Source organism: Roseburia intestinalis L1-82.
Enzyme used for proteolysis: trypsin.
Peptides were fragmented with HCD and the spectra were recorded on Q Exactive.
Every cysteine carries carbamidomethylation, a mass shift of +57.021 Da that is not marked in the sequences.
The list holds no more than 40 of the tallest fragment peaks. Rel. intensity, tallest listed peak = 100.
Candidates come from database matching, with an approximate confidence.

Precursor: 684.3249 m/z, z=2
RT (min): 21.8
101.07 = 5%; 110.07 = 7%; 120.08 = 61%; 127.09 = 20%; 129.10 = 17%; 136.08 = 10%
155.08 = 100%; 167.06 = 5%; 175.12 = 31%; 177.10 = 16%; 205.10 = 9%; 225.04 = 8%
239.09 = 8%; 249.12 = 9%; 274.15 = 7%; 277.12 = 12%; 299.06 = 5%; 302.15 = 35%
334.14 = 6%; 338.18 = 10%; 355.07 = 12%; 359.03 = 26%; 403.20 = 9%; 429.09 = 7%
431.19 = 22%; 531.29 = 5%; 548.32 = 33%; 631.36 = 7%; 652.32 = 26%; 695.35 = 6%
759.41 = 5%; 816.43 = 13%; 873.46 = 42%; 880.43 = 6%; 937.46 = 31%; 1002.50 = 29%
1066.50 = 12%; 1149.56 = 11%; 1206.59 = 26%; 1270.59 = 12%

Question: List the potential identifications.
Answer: PGFEGGQM(+15.99)PLYR (99%)

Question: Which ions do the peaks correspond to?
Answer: 101.07: immonium Q, 120.08: immonium F, 127.09: a2, 136.08: immonium Y, 155.08: b2, 175.12: y1, 177.10: internal-GF-CO, 205.10: internal-GF, 249.12: internal-FE-CO, 274.15: a3, 277.12: internal-FE, 302.15: b3, 334.14: internal-GFE, 338.18: y2, 403.20: a4, 431.19: b4, 531.29: y4-NH3, 548.32: y4, 631.36: y5-CH4SO, 652.32: prec-CH4SO++, 695.35: y5, 759.41: y6-CH4SO, 816.43: y7-CH4SO, 873.46: y8-CH4SO, 880.43: y7, 937.46: y8, 1002.50: y9-CH4SO, 1066.50: y9, 1149.56: y10-CH4SO, 1206.59: y11-CH4SO, 1270.59: y11

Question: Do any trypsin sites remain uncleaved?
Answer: No site was missed.

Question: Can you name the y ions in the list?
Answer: y1, y2, y4, y5, y7, y8, y9 and y11.

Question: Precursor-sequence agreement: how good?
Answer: The expected m/z is 684.3243, making the error +0.9 ppm.

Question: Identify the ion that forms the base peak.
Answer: It is b2 at m/z 155.08: the first 2 residues (PG), charge 1+.